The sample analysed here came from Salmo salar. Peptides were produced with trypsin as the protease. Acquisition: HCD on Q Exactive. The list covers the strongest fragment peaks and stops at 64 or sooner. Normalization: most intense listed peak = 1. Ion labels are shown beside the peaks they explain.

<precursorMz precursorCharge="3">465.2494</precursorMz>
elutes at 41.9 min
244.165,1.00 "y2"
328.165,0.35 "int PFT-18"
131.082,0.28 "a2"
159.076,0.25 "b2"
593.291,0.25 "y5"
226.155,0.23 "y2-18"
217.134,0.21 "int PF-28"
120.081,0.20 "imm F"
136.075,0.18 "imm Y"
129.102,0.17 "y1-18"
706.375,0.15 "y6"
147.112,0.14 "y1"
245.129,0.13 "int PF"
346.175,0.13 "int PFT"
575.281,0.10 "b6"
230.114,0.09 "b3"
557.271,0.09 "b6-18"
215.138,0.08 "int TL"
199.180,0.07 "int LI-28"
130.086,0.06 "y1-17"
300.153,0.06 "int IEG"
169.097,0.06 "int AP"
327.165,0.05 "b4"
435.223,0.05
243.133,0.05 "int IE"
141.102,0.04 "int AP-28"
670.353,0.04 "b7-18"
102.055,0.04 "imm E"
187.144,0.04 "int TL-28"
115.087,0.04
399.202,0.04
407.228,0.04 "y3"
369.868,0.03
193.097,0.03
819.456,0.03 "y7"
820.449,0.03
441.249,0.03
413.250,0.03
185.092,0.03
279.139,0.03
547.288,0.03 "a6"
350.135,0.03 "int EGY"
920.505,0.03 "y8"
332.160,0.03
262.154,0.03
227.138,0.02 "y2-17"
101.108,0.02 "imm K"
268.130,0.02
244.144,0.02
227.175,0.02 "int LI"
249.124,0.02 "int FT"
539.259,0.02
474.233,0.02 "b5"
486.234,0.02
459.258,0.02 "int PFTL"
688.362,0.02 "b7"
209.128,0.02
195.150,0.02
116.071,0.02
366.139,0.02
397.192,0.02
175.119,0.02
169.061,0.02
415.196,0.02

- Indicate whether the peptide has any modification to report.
  No, none.

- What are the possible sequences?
  SAAPFTLIEGYPK (almost certain, 99%)